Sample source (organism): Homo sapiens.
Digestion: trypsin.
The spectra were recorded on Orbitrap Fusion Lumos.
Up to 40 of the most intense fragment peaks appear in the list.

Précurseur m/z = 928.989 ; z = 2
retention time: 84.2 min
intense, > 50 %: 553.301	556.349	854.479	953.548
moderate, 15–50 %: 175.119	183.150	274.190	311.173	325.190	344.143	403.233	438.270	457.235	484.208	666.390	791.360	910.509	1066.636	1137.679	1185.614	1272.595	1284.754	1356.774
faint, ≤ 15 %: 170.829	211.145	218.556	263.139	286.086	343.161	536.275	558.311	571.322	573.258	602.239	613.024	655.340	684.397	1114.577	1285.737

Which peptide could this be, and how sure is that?
EDKEAFAIVPVSPAEVR
Match confidence: almost certain, 99%

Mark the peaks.
175.119  y1
274.190  y2
403.233  y3
571.322  y5
854.479  y8
953.548  y9
1066.636  y10
1137.679  y11
1284.754  y12
573.258  b5
791.360  b7
457.235  y4-NH3
484.208  b4-H2O

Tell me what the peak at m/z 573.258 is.
You are looking at b5 at m/z 573.258, which corresponds to the first 5 residues (EDKEA), charge 1+.